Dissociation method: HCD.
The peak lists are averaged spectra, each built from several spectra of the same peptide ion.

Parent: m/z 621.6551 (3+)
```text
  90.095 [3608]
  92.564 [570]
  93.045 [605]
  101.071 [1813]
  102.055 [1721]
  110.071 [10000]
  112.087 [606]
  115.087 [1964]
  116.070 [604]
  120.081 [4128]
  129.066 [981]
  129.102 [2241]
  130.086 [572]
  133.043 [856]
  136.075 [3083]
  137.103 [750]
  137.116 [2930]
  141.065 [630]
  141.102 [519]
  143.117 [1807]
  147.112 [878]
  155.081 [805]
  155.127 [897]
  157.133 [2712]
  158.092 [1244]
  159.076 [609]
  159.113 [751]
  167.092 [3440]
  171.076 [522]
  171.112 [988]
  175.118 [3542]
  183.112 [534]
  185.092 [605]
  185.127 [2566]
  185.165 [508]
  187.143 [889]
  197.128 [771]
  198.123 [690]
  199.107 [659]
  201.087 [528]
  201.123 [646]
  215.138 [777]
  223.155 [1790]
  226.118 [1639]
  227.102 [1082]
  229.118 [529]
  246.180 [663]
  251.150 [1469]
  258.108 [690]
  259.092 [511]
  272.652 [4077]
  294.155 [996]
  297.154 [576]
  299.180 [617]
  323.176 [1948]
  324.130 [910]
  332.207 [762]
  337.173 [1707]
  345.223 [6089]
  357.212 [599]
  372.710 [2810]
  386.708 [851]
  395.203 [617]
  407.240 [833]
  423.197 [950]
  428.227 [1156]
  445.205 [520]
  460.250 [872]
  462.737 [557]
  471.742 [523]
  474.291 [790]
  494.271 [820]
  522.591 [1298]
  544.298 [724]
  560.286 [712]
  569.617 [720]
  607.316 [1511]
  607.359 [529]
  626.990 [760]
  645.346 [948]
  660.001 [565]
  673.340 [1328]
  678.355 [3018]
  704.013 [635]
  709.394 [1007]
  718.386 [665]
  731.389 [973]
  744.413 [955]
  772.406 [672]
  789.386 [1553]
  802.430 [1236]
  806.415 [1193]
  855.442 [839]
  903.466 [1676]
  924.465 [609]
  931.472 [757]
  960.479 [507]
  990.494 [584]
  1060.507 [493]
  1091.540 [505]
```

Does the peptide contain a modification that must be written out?
Yes, it bears carbamidomethylation on H4.

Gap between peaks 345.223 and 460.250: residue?
Observed 115.027, residue mass 115.027, matched to aspartate (D).

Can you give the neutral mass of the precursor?
1861.943 Da, which is the difference m/z − 1.00728 multiplied by 3.

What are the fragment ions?
imm Q = 101.07, imm E = 102.06, imm H = 110.07, imm R-NH3 = 112.09, imm F = 120.08, internal GL-CO = 143.12, y1-NH3 = 158.09, internal GL = 171.11, y1 = 175.12, internal VT-H2O = 183.11, internal SP = 185.09, internal PQ-CO = 198.12, internal VT = 201.12, a2 = 223.16, internal PQ = 226.12, internal EV = 229.12, b2 = 251.15, b4++ = 272.65, internal VH(cam) = 294.16, internal PQA = 297.15, internal H(cam)E = 324.13, b3-H2O = 332.21, b5++ = 337.17, y3 = 345.22, b6++ = 386.71, internal LVH(cam) = 407.24, internal VH(cam)E = 423.20, b7-H2O++ = 428.23, y4 = 460.25, b8-H2O++ = 471.74, b4 = 544.30, y5 = 607.32, a5 = 645.35, b5 = 673.34, y6 = 678.36, a6 = 744.41, b6 = 772.41, y7-NH3 = 789.39, y7 = 806.42, b7-H2O = 855.44, y8 = 903.47, b8 = 960.48, y9 = 990.49, y10 = 1091.54

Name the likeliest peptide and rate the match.
* HLVH(cam)EVTSPQAFDGLR [90%]

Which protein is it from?
3-isopropylmalate dehydratase large subunit (leuC, P0A6A6), residues 30 to 45.